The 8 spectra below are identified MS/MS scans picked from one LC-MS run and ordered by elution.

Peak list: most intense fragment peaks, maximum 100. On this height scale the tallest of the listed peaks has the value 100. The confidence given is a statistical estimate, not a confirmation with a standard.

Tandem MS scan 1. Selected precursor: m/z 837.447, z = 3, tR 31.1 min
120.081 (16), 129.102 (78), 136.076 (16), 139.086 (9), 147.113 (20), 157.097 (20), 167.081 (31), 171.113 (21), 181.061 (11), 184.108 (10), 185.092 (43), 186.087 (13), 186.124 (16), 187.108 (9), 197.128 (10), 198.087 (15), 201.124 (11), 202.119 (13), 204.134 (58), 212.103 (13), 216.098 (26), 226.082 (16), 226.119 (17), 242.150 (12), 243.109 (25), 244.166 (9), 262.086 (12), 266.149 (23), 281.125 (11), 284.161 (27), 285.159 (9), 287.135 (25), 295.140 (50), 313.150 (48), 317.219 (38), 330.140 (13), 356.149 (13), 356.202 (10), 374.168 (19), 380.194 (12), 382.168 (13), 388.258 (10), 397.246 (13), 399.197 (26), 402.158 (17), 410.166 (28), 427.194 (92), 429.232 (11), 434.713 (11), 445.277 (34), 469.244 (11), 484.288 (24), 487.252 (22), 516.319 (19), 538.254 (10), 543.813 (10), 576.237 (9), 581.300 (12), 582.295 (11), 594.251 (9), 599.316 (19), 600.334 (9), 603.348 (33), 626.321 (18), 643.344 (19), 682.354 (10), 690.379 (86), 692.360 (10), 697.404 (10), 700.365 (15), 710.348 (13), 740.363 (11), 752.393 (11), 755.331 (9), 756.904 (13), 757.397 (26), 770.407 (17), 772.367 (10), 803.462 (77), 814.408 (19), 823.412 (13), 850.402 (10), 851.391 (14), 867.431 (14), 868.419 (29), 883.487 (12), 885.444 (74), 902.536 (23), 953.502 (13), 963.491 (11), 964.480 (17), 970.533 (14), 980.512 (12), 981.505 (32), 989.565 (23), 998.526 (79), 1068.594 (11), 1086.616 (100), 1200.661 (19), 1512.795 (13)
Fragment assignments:
| m/z | ion |
|---|---|
| 147.113 | y1 +K |
| 204.134 | y2 +G |
| 317.219 | y3 +I |
| 388.258 | y4 +A |
| 445.277 | y5 +G |
| 516.319 | y6 +A |
| 603.348 | y7 +S |
| 690.379 | y8 +S |
| 803.462 | y9 +I |
| 902.536 | y10 +V |
| 989.565 | y11 +S |
| 1086.616 | y12 +P |
| 543.813 | y12²⁺ |
| 1200.661 | y13 +N |
| 1512.795 | y16 +PSQ |
| 756.904 | y16²⁺ |
| 171.113 | b2 +LG |
| 242.150 | b3 +A |
| 484.288 | b5 +NK |
| 599.316 | b6 +D |
| 700.365 | b7 +T |
| 814.408 | b8 +N |
| 885.444 | b9 +A |
| 998.526 | b10 +I |
| 129.102 | y1-H2O |
| 186.124 | y2-H2O |
| 187.108 | y2-NH3 |
| 581.300 | b6-H2O |
| 582.295 | b6-NH3 |
| 682.354 | b7-H2O |
| 399.197 | b8-NH3²⁺ |
| 867.431 | b9-H2O |
| 868.419 | b9-NH3 |
| 434.713 | b9-NH3²⁺ |
| 980.512 | b10-H2O |
| 981.505 | b10-NH3 |
| 970.533 | a10 |
| 157.097 | internal PS-CO |
| 167.081 | internal PS-H2O |
| 184.108 | internal NP-CO |
| 185.092 | internal PS |
| 186.087 | internal AN |
| 198.087 | internal TN-H2O |
| 201.124 | internal IS |
| 212.103 | internal NP |
| 216.098 | internal TN |
| 243.109 | internal QN |
| 266.149 | internal PSV-H2O |
| 284.161 | internal PSV |
| 287.135 | internal TNA |
| 295.140 | internal PSQ-H2O |
| 313.150 | internal PSQ |
| 330.140 | internal SQN |
| 397.246 | internal PSVI |
| 427.194 | internal PSQN |
Suggested sequence: LGANKDTNAIPSQNPSVISSAGAIGK - 99%
Calculated mass: 2509.3136 Da
Explained intensity: 73%
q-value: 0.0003
Observed mass: 2509.319 Da
Stretches of unproven order: L1-G2, N4-K5, P11-Q13

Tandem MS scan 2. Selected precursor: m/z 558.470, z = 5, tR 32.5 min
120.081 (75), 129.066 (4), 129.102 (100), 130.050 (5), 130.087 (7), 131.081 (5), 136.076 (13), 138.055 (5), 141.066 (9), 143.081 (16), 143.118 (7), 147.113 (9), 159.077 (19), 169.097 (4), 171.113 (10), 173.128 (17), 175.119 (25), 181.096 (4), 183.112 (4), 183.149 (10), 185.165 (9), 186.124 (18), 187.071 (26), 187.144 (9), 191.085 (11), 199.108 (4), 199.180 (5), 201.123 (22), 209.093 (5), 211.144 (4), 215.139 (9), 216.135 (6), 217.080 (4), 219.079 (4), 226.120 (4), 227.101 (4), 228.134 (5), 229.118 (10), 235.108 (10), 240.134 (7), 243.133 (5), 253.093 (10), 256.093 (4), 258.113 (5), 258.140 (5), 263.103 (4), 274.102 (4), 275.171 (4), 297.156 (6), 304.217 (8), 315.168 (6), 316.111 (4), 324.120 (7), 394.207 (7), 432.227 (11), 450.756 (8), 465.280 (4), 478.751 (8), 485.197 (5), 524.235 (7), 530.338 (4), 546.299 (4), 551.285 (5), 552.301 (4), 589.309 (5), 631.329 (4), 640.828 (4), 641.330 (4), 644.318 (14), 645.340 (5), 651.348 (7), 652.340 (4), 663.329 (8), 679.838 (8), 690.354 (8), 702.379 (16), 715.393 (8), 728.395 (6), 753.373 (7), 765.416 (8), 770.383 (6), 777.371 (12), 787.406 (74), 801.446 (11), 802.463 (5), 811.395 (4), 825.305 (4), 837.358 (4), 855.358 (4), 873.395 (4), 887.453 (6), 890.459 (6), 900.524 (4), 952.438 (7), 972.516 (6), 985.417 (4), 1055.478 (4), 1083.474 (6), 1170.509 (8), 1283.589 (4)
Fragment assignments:
| m/z | ion |
|---|---|
| 175.119 | y1 +R |
| 589.309 | y5 |
| 690.354 | y6 +T |
| 787.406 | y7 +P |
| 394.207 | y7²⁺ |
| 972.516 | y9 +GK |
| 551.285 | y10²⁺ +E |
| 644.318 | y12²⁺ +GE |
| 679.838 | y13²⁺ +A |
| 753.373 | y14²⁺ +F |
| 201.123 | b2 +IS |
| 855.358 | b8 |
| 1055.478 | b10 +TV |
| 1283.589 | b12 +LD |
| 770.383 | y7-NH3 |
| 183.112 | b2-H2O |
| 837.358 | b8-H2O |
| 173.128 | a2 |
| 297.156 | internal EGK-H2O |
| 315.168 | internal EGK |
| 316.111 | internal EDA |
| 485.197 | internal PTGND |
| 120.081 | imm F |
Suggested sequence: ISMEDAHATVLDFAGEEGKPTGNDKR - 90%
Calculated mass: 2787.3134 Da
Explained intensity: 33%
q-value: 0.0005
Observed mass: 2787.314 Da
Stretches of unproven order: I1-S2, M3-A8, T9-V10, L11-D12, G15-E16, G18-K19, G22-K25

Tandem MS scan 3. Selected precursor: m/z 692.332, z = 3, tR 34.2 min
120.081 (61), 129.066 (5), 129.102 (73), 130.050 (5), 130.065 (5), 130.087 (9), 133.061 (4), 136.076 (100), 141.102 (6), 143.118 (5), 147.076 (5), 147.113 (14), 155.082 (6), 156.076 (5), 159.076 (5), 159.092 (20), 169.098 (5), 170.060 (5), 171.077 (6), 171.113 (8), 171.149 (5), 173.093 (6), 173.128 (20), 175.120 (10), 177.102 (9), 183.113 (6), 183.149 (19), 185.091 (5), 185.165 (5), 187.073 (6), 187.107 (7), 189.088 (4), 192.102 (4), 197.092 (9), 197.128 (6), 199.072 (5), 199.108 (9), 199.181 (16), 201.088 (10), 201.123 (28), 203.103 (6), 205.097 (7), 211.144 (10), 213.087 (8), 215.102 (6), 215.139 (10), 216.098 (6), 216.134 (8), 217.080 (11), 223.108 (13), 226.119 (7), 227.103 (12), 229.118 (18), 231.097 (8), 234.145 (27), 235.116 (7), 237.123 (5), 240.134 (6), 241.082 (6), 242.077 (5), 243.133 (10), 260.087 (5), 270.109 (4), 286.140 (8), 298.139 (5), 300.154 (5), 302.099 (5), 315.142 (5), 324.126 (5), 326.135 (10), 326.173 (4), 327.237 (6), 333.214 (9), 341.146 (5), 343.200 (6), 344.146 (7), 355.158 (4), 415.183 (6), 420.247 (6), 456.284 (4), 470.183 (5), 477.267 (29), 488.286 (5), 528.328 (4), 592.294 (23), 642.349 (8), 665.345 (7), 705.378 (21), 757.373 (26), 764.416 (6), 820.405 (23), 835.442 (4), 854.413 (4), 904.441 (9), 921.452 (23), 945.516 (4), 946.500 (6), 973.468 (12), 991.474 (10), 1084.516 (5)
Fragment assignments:
| m/z | ion |
|---|---|
| 147.113 | y1 +K |
| 234.145 | y2 +S |
| 333.214 | y3 +V |
| 420.247 | y4 +S |
| 477.267 | y5 +G |
| 592.294 | y6 +D |
| 705.378 | y7 +L |
| 820.405 | y8 +D |
| 921.452 | y9 +T |
| 1084.516 | y10 +Y |
| 327.237 | b3 +KVV |
| 456.284 | b4 +E |
| 642.349 | b6 +AD |
| 757.373 | b7 +D |
| 904.441 | b8 +F |
| 991.474 | b9 +S |
| 129.102 | y1-H2O |
| 130.087 | y1-NH3 |
| 216.134 | y2-H2O |
| 211.144 | b2-NH3 |
| 973.468 | b9-H2O |
| 159.076 | internal AD-CO |
| 169.098 | internal SV-H2O |
| 173.093 | internal EA-CO |
| 187.073 | internal AD |
| 187.107 | internal SV |
| 189.088 | internal TD-CO |
| 199.072 | internal TD-H2O |
| 201.088 | internal EA |
| 201.123 | internal VE-CO |
| 217.080 | internal TD |
| 229.118 | internal VE |
| 242.077 | internal DGS-H2O |
| 260.087 | internal DGS |
| 286.140 | internal LDG |
| 300.154 | internal VEA |
| 302.099 | internal ADD |
| 344.146 | internal DLD |
| 415.183 | internal VEAD |
| 120.081 | imm F |
| 136.076 | imm Y |
Suggested sequence: KVVEADDFSYTDLDGSVSK - 99%
Calculated mass: 2073.9742 Da
Explained intensity: 61%
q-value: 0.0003
Observed mass: 2073.974 Da
Stretches of unproven order: K1-V3, A5-D6

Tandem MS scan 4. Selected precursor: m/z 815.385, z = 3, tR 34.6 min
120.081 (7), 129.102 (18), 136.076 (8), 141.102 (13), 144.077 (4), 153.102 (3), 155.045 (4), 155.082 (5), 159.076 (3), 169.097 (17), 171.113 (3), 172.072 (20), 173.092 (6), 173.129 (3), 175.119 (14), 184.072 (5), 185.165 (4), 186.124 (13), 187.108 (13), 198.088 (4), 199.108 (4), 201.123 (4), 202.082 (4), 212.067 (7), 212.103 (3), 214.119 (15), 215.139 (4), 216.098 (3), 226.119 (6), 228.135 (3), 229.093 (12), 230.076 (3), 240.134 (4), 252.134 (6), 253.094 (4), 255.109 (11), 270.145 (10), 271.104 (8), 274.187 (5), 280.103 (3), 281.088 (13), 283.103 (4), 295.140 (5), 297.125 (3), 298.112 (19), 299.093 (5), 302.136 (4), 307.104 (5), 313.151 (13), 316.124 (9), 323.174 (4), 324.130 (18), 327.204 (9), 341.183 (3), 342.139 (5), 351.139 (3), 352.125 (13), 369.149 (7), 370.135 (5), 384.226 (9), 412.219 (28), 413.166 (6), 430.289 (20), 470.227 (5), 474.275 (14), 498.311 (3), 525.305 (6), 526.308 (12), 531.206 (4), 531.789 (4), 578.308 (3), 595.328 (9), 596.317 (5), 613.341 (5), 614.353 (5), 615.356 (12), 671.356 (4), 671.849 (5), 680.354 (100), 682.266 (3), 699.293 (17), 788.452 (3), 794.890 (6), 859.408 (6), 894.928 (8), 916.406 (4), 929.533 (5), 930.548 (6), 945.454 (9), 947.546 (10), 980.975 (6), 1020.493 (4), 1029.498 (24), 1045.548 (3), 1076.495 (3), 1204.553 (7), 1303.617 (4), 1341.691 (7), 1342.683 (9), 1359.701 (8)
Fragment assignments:
| m/z | ion |
|---|---|
| 175.119 | y1 +R |
| 274.187 | y2 +V |
| 430.289 | y3 +R |
| 947.546 | y8 |
| 474.275 | y8²⁺ |
| 531.789 | y9²⁺ +D |
| 1359.701 | y12 +PAE |
| 680.354 | y12²⁺ |
| 794.890 | y14²⁺ +ND |
| 859.408 | y15²⁺ +E |
| 894.928 | y16²⁺ +A |
| 945.454 | y17²⁺ +T |
| 980.975 | y18²⁺ +A |
| 1029.498 | y19²⁺ +P |
| 172.072 | b2 +NG |
| 229.093 | b3 +G |
| 316.124 | b4 +S |
| 929.533 | y8-H2O |
| 1045.548 | y9-NH3 |
| 1341.691 | y12-H2O |
| 1342.683 | y12-NH3 |
| 671.356 | y12-H2O²⁺ |
| 1020.493 | y19-H2O²⁺ |
| 155.045 | b2-NH3 |
| 212.067 | b3-NH3 |
| 298.112 | b4-H2O |
| 369.149 | b5-H2O |
| 370.135 | b5-NH3 |
| 144.077 | a2 |
| 141.102 | internal AP-CO |
| 155.082 | internal AT-H2O |
| 159.076 | internal SA |
| 169.097 | internal AP |
| 173.092 | internal AT |
| 184.072 | internal GGS-H2O |
| 198.088 | internal GSA-H2O |
| 202.082 | internal GGS |
| 216.098 | internal GSA |
| 230.076 | internal ND |
| 240.134 | internal APA |
| 252.134 | internal PAT-H2O |
| 270.145 | internal PAT |
| 302.136 | internal TAE |
| 313.151 | internal GSAP |
| 341.183 | internal APAT |
| 413.166 | internal DPAE |
| 470.227 | internal PATAE |
| 120.081 | imm F |
Suggested sequence: NGGSAPATAENDPAEDAAFLDRVR - 99%
Calculated mass: 2443.1364 Da
Explained intensity: 56%
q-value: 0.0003
Observed mass: 2443.133 Da
Stretches of unproven order: N1-G2, N11-D12, P13-E15, A17-D21

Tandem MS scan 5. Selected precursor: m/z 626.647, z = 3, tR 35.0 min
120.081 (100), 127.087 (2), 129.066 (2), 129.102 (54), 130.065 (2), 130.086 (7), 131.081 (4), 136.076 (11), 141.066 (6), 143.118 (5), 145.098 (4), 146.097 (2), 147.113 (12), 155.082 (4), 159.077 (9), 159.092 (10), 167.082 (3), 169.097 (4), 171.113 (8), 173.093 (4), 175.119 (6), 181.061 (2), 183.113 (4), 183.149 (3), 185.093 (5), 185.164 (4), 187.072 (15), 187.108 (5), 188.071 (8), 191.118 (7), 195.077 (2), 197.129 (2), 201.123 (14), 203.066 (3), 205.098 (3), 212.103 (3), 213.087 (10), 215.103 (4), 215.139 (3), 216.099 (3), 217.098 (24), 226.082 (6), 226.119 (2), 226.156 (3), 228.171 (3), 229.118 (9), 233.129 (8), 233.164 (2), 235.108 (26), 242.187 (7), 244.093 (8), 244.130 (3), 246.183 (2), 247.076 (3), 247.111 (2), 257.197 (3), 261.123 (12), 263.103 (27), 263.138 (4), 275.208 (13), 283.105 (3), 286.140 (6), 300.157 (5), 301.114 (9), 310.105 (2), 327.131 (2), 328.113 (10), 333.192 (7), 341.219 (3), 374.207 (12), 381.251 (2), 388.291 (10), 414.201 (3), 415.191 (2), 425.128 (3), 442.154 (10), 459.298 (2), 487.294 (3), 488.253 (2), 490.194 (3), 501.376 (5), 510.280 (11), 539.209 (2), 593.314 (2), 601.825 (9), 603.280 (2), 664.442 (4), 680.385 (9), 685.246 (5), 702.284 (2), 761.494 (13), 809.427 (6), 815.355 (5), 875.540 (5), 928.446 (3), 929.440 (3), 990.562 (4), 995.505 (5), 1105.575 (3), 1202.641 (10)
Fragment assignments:
| m/z | ion |
|---|---|
| 147.113 | y1 +K |
| 275.208 | y2 +K |
| 388.291 | y3 +I |
| 501.376 | y4 +I |
| 664.442 | y5 +Y |
| 761.494 | y6 +P |
| 381.251 | y6²⁺ |
| 875.540 | y7 +N |
| 990.562 | y8 +D |
| 1202.641 | y10 +PD |
| 601.825 | y10²⁺ |
| 263.103 | b2 +FD |
| 129.102 | y1-H2O |
| 130.086 | y1-NH3 |
| 257.197 | y2-H2O |
| 593.314 | y10-NH3²⁺ |
| 235.108 | a2 |
| 283.105 | internal GEN-H2O |
| 286.140 | internal DLG |
| 300.157 | internal LGE |
| 301.114 | internal GEN |
| 327.131 | internal NPD |
| 328.113 | internal PDD |
| 374.207 | internal PYI |
| 414.201 | internal LGEN |
| 442.154 | internal NPDD |
| 487.294 | internal PYII |
| 488.253 | internal NPYI |
| 490.194 | internal DNPY |
| 539.209 | internal PDDNP |
| 120.081 | imm F |
| 136.076 | imm Y |
Suggested sequence: FDLGENPDDNPYIIKK - 99%
Calculated mass: 1876.9207 Da
Explained intensity: 53%
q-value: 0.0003
Observed mass: 1876.919 Da
Stretches of unproven order: F1-D2, L3-N6, P7-D8

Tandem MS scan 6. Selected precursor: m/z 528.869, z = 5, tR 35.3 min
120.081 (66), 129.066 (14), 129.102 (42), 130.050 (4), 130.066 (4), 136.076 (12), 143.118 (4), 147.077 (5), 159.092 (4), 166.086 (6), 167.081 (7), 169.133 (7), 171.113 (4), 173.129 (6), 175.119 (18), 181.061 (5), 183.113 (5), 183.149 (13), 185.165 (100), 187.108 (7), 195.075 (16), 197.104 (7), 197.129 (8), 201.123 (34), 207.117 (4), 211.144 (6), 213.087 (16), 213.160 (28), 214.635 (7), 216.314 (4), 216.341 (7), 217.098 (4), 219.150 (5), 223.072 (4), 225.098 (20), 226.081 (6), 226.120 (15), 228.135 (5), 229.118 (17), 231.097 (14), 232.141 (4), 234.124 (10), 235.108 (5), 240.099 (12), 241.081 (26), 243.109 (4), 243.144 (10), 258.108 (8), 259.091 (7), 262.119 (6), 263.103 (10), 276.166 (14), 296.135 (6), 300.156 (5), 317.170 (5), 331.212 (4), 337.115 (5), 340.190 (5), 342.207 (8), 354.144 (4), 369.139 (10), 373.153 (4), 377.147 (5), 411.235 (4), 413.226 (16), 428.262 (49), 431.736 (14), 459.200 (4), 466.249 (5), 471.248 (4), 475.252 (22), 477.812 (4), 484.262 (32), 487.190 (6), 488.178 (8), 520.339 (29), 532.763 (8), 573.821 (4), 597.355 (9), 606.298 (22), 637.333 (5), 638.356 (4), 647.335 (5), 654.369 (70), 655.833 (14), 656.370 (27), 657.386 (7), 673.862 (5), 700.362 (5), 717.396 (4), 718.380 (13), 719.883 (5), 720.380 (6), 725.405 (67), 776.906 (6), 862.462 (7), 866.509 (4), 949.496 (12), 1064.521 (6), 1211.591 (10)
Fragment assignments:
| m/z | ion |
|---|---|
| 175.119 | y1 +R |
| 276.166 | y2 +T |
| 413.226 | y3 +H |
| 207.117 | y3²⁺ |
| 484.262 | y4 +A |
| 654.369 | y6 +GI |
| 725.405 | y7 +A |
| 862.462 | y8 +H |
| 431.736 | y8²⁺ |
| 949.496 | y9 +S |
| 475.252 | y9²⁺ |
| 317.170 | y9³⁺ |
| 1064.521 | y10 +D |
| 532.763 | y10²⁺ |
| 1211.591 | y11 +F |
| 606.298 | y11²⁺ |
| 655.833 | y12²⁺ +V |
| 719.883 | y13²⁺ +K |
| 776.906 | y14²⁺ +N |
| 213.160 | b2 +LV |
| 471.248 | b4 +EE |
| 466.249 | y4-H2O |
| 234.124 | y4-NH3²⁺ |
| 185.165 | a2 |
| 129.066 | internal AG |
| 143.118 | internal GI-CO |
| 171.113 | internal GI |
| 197.104 | internal SH-CO |
| 201.123 | internal VE-CO |
| 225.098 | internal SH |
| 228.135 | internal LN |
| 229.118 | internal VE |
| 231.097 | internal EE-CO |
| 235.108 | internal FD-CO |
| 240.099 | internal EQ-H2O |
| 241.081 | internal EE-H2O |
| 243.109 | internal QN |
| 243.144 | internal NK |
| 258.108 | internal EQ |
| 259.091 | internal EE |
| 262.119 | internal NF |
| 263.103 | internal FD |
| 296.135 | internal SHA |
| 377.147 | internal NFD |
| 487.190 | internal FDSH |
| 120.081 | imm F |
| 720.380 | y13²⁺+i |
Suggested sequence: LVEEQNFDLNKVFDSHAGIAHTR - 99%
Calculated mass: 2639.3092 Da
Explained intensity: 63%
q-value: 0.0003
Observed mass: 2639.309 Da
Stretches of unproven order: L1-V2, Q5-L9, G18-I19

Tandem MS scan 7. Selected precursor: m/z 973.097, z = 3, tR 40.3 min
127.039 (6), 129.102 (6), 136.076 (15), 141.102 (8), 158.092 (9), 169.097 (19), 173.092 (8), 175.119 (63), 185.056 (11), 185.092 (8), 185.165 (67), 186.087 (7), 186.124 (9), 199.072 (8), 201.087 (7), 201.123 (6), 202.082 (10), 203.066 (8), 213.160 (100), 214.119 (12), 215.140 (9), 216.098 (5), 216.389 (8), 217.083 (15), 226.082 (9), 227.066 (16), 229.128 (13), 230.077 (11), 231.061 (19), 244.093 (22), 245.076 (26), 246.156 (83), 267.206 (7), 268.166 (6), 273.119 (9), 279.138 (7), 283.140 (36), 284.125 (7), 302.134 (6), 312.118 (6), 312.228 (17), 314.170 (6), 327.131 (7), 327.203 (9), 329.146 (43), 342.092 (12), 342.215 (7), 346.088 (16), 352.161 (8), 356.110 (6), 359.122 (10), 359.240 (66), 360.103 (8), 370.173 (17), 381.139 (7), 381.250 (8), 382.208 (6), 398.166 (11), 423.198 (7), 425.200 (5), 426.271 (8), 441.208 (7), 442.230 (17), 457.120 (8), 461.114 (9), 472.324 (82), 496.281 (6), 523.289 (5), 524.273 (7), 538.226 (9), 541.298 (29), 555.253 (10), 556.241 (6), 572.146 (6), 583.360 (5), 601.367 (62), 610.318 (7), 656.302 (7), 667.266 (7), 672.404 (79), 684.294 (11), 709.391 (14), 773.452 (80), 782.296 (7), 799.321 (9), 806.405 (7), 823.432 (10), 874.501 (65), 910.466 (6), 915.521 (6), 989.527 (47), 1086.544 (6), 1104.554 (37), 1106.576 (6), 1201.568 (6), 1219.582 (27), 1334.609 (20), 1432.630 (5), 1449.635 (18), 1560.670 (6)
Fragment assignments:
| m/z | ion |
|---|---|
| 175.119 | y1 +R |
| 246.156 | y2 +A |
| 359.240 | y3 +L |
| 472.324 | y4 +L |
| 601.367 | y5 +E |
| 672.404 | y6 +A |
| 773.452 | y7 +T |
| 874.501 | y8 +T |
| 989.527 | y9 +D |
| 1104.554 | y10 +D |
| 1219.582 | y11 +D |
| 1334.609 | y12 +D |
| 1449.635 | y13 +D |
| 213.160 | b2 +VL |
| 312.228 | b3 +V |
| 426.271 | b4 +N |
| 541.298 | b5 +D |
| 709.391 | b7 +PA |
| 823.432 | b8 +N |
| 910.466 | b9 +S |
| 158.092 | y1-NH3 |
| 229.128 | y2-NH3 |
| 342.215 | y3-NH3 |
| 583.360 | y5-H2O |
| 1086.544 | y10-H2O |
| 1201.568 | y11-H2O |
| 1560.670 | y14-H2O |
| 523.289 | b5-H2O |
| 524.273 | b5-NH3 |
| 806.405 | b8-NH3 |
| 185.165 | a2 |
| 141.102 | internal PA-CO |
| 169.097 | internal PA |
| 173.092 | internal TA |
| 186.087 | internal AN |
| 186.124 | internal VN-CO |
| 199.072 | internal DT-H2O |
| 201.087 | internal AE |
| 202.082 | internal NS |
| 203.066 | internal DD-CO |
| 214.119 | internal VN |
| 216.098 | internal NE-CO |
| 217.083 | internal DT |
| 226.082 | internal NE-H2O |
| 227.066 | internal ED-H2O |
| 230.077 | internal ND |
| 231.061 | internal DD |
| 244.093 | internal NE |
| 245.076 | internal ED |
| 273.119 | internal ANS |
| 283.140 | internal PAN |
| 284.125 | internal DPA |
| 302.134 | internal TAE |
| 314.170 | internal AEL |
| 327.131 | internal NDP |
| 327.203 | internal LVN |
| 329.146 | internal VND |
| 342.092 | internal DED-H2O |
| 346.088 | internal DDD |
| 359.122 | internal NED |
| 360.103 | internal DED |
| 370.173 | internal PANS |
| 398.166 | internal NDPA |
| 441.208 | internal PANSA |
| 442.230 | internal LVND |
| 461.114 | internal DDDD |
| 555.253 | internal PANSAN |
Suggested sequence: VLVNDPANSANEDEDDDDDTTAELLAR - 99%
Calculated mass: 2916.2745 Da
Explained intensity: 86%
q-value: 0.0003
Observed mass: 2916.269 Da
Stretches of unproven order: V1-L2, P6-A7, A10-E14

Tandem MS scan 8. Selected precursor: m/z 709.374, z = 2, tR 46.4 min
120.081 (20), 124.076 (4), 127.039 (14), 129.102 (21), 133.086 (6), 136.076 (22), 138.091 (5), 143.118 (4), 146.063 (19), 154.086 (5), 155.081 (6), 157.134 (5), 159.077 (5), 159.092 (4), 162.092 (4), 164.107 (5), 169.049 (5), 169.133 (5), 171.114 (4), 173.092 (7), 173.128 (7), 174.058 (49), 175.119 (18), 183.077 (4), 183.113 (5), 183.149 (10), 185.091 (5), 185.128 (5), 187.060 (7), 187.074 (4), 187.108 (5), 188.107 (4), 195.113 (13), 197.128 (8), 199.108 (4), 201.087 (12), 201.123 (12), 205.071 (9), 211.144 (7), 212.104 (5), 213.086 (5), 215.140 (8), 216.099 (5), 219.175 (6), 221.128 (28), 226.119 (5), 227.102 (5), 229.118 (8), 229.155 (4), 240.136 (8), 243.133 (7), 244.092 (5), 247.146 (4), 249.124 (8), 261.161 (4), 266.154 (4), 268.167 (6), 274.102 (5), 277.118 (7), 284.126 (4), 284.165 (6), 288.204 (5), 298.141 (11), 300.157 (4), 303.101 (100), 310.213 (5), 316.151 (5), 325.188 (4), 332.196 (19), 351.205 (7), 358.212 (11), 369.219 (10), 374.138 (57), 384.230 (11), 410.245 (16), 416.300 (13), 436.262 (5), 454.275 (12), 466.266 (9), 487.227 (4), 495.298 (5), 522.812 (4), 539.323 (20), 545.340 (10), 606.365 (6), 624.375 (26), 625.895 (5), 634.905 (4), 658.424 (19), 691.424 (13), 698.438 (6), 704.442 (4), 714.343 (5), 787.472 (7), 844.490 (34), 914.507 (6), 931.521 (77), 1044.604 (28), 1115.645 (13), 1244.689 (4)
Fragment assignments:
| m/z | ion |
|---|---|
| 175.119 | y1 +R |
| 288.204 | y2 +L |
| 416.300 | y3 +K |
| 545.340 | y4 +E |
| 658.424 | y5 +L |
| 787.472 | y6 +E |
| 844.490 | y7 +G |
| 931.521 | y8 +S |
| 466.266 | y8²⁺ |
| 1044.604 | y9 +L |
| 522.812 | y9²⁺ |
| 1115.645 | y10 +A |
| 1244.689 | y11 +E |
| 174.058 | b1 +(+42.01)-M |
| 303.101 | b2 +E |
| 374.138 | b3 +A |
| 487.227 | b4 +L |
| 914.507 | y8-NH3 |
| 146.063 | a1 |
| 157.134 | internal AL-CO |
| 173.092 | internal EA-CO |
| 173.128 | internal LS-CO |
| 183.077 | internal EA-H2O |
| 183.113 | internal LS-H2O |
| 185.128 | internal AL |
| 201.087 | internal EA |
| 201.123 | internal LS |
| 215.140 | internal EL-CO |
| 243.133 | internal EL |
| 274.102 | internal SGE |
| 300.157 | internal GEL |
Suggested sequence: (+42.01)-MEALSGELEKLR - 99%
Calculated mass: 1416.7283 Da
Explained intensity: 50%
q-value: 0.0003
Observed mass: 1416.733 Da
Stretches of unproven order: none

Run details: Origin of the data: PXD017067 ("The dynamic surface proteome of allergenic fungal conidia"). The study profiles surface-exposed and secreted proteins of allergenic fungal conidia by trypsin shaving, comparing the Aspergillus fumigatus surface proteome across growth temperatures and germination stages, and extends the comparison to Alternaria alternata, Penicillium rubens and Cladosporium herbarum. The digestion used trypsin. Instrument for these spectra: Q Exactive.